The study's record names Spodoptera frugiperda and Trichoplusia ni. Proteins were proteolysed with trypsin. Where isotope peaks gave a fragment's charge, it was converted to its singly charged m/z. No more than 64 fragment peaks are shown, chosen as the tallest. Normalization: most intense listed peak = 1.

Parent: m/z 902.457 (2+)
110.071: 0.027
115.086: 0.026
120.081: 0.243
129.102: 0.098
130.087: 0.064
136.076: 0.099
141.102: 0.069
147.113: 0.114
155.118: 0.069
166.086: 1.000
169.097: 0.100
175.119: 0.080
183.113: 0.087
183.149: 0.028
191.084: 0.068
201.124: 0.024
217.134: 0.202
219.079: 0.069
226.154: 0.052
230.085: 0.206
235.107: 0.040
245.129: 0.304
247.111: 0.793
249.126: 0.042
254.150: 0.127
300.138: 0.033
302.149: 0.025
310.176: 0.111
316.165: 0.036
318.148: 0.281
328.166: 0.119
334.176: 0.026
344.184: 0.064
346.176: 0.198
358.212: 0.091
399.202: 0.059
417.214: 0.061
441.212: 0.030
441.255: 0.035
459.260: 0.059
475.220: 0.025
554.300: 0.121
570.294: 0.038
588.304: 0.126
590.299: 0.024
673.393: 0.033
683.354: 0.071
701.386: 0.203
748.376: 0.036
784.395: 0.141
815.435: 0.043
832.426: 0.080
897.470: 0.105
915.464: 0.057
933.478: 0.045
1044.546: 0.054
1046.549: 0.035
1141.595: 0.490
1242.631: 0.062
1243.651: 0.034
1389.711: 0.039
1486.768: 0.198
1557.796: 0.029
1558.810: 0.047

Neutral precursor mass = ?
Neutral mass = 2 × (m/z − 1.00728) = 1802.899 Da.

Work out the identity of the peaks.
ion	m/z
b2	247.111
y9	1141.595
PF internal	245.129
b3	318.148
immonium F	120.081
PFLTEL internal	701.386
PF-CO internal	217.134
PFT internal	346.176
y12	1486.768
y6	784.395
b3-CH4SO	254.150
PFLTE internal	588.304
y4	554.300
PFT-H2O internal	328.166
y1	147.113
y2	310.176
y7	897.470
AP internal	169.097
immonium Y	136.076
y1-H2O	129.102
PFL internal	358.212
b2-CH4SO	183.113
y5	683.354
M[+15.9949]A internal	219.079
AP-CO internal	141.102
M[+15.9949]A-CO internal	191.084
y1-NH3	130.087
LTE internal	344.184
y10	1242.631
APFT internal	417.214
TPFL internal	459.260
y8	1044.546
y13 iso1	1558.810
y11	1389.711
APF internal	316.165
b3-H2O	300.138
y3	441.212
y13	1557.796
TELM internal	475.220
PFTPF internal	590.299

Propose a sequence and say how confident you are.
VM[+15.9949]APFTPFLTELMYK
Chance of being right: 99%

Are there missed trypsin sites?
None.

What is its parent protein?
Isoleucine--tRNA ligase, cytoplasmic (LOC118274277, A0A2H1W1Y2, Spodoptera frugiperda), residues 767 to 781; the same sequence is also encoded elsewhere (other genes: 1).